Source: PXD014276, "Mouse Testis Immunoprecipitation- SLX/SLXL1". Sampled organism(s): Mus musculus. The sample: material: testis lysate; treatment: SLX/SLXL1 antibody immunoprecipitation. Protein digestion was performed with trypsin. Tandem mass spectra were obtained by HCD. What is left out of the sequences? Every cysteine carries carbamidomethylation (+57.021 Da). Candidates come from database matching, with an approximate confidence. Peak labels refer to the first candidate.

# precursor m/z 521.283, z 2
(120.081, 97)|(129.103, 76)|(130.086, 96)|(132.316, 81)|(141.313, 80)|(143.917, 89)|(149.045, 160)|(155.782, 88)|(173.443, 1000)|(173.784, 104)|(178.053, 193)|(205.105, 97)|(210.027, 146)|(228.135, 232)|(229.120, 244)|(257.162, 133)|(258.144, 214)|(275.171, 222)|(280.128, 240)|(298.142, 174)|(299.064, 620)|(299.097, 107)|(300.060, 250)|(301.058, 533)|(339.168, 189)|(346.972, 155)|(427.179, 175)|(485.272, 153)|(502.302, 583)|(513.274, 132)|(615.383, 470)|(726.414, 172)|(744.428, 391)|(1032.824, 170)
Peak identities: y1-H2O+ at 129.103 | y1-NH3+ at 130.086 | y2-H2O+ at 257.162 | y2-NH3+ at 258.144 | y2+ at 275.171 | b3-H2O+ at 280.128 | b3+ at 298.142 | b4+ at 427.179 | y4-NH3+ at 485.272 | y4+ at 502.302 | y5+ at 615.383 | y6-H2O+ at 726.414 | y6+ at 744.428
Call: (pyro)-QSVEINLQK
Confidence: confident
Close rivals: none in contention
Formula: C45H76N12O16; Theoretical neutral mass: 1040.5502 Da; Matched intensity: 39%; Bonds covered: 4 of 8; Protein match: Calicin (Ccin, Q8CDE2); Precursor neutral mass: 1040.551 Da; Residues the ladder does not order: Q1-V3, N6-L7, Q8-K9